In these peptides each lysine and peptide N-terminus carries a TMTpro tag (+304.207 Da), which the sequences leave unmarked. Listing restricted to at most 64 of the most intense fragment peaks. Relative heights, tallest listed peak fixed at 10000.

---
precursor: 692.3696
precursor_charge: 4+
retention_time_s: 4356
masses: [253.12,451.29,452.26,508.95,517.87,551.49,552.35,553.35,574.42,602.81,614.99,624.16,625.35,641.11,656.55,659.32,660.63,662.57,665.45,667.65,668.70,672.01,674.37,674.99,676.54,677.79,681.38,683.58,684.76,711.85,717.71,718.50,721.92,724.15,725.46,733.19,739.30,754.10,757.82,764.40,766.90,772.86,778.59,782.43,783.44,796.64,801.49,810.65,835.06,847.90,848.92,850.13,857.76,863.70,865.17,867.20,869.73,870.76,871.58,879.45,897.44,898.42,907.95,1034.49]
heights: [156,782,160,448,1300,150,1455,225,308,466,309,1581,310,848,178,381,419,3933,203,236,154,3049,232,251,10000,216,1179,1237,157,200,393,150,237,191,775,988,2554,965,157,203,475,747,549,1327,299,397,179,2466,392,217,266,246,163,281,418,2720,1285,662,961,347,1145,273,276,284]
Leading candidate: ERVEAVNM(ox)AEGIIHDTETK 99%
Mods: oxidation on M8 | Precursor error: -0.8 ppm | Backbone bonds with an ion: 9 of 18 | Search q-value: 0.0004 | Source protein: Stress-70 protein, mitochondrial (Hspa9, P38647) | Protein positions: 577-595 | Protein's organism: Mus musculus
Peak labels:
451.29: y1
452.26: y1 13C
517.87: y6 2+
552.35: y2
553.35: y2 13C
574.42: y7 2+
624.16: b14 3+
659.32: y9 2+
662.57: b15 3+
681.38: y3
725.46: b10 2+
739.30: b17 3+
754.10: b11 2+
764.40: y4-H2O
782.43: y4
783.44: y4 13C
810.65: b12 2+
867.20: b13 2+
879.45: y5-H2O
897.44: y5
898.42: y5 13C
1034.49: y6

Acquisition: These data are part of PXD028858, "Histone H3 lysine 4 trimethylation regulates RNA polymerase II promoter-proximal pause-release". Sample: Mus musculus. The digest was prepared with trypsin. Precursors were fragmented using CID; instrument: Orbitrap Fusion Lumos. Fragment masses are of low resolution, good to about 0.5 m/z.